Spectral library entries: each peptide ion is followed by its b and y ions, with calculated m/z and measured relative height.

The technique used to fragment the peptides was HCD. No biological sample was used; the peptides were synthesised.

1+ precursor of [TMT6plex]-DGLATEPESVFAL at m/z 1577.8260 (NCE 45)
* 345.20/560 (b1)
* 402.22/960 (b2)
* 515.30/1000 (b3)
* 586.34/710 (b4)
* 687.39/200 (b5)
* 816.43/130 (b6)
* 913.48/20 (b7)
* 1042.53/20 (b8)
* 1129.56/10 (b9)

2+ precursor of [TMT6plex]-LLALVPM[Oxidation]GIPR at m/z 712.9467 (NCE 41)
* 175.12/140 (y1)
* 272.17/330 (y2)
* 343.25/730 (b1)
* 385.26/40 (y3)
* 442.28/160 (y4)
* 456.34/490 (b2)
* 527.38/810 (b3)
* 640.46/1000 (b4)
* 686.37/40 (y6)
* 739.53/850 (b5)
* 785.43/10 (y7)
* 898.52/20 (y8)
* 969.55/20 (y9)
* 1082.64/20 (y10)

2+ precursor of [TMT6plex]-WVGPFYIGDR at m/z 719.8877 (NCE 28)
* 175.12/1000 (y1)
* 290.15/20 (y2)
* 347.17/90 (y3)
* 416.25/850 (b1)
* 434.22/20 (y7++)
* 460.25/70 (y4)
* 515.32/580 (b2)
* 572.34/290 (b3)
* 623.31/60 (y5)
* 669.39/50 (b4)
* 770.38/20 (y6)
* 816.46/400 (b5)
* 867.44/220 (y7)
* 924.46/810 (y8)
* 979.52/410 (b6)
* 1023.53/760 (y9)
* 1092.61/180 (b7)
* 1149.63/40 (b8)
* 1264.66/450 (b9)

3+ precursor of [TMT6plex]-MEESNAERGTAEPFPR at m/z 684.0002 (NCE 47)
* 175.12/468 (y1)
* 210.12/39 (y3++)
* 272.17/520 (y2)
* 361.21/325 (b1)
* 419.24/78 (y3)
* 490.25/442 (b2)
* 515.78/39 (y9++)
* 516.29/1000 (y4)
* 588.78/52 (b8++)
* 617.29/13 (b9++)
* 619.30/364 (b3)
* 645.34/52 (y5)
* 667.81/104 (b10++)
* 703.33/91 (b11++)
* 706.33/221 (b4)
* 716.37/104 (y6)
* 767.85/130 (b12++)
* 816.38/26 (b13++)
* 817.42/52 (y7)
* 820.37/234 (b5)
* 845.40/13 (y15++)
* 874.44/156 (y8)
* 891.41/91 (b6)
* 1020.45/65 (b7)

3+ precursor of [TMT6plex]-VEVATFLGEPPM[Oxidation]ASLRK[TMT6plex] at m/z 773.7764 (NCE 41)
* 323.23/57 (y3++)
* 329.24/377 (b1)
* 376.28/340 (y1)
* 458.28/1000 (b2)
* 524.31/38 (y7++)
* 557.35/642 (b3)
* 572.84/151 (y8++)
* 628.39/717 (b4)
* 645.46/57 (y3)
* 729.43/981 (b5)
* 803.53/94 (y5)
* 876.50/812 (b6)
* 989.59/377 (b7)
* 1046.61/434 (b8)
* 1047.62/208 (y7)
* 1144.67/132 (y8)
* 1175.65/396 (b9)
* 1272.70/151 (b10)
* 1273.71/113 (y9)

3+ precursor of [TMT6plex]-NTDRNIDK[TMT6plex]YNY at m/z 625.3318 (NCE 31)
* 182.08/83 (y1)
* 344.21/83 (b1)
* 358.70/167 (b4++)
* 415.72/125 (b5++)
* 472.26/83 (b6++)
* 529.78/1000 (b7++)
* 560.29/708 (b3)
* 657.85/375 (y8++)
* 765.89/83 (y10++)
* 816.45/625 (y4)
* 830.43/83 (b5)
* 931.47/208 (y5)
* 1044.56/83 (y6)
* 1058.54/125 (b7)
* 1158.60/125 (y7)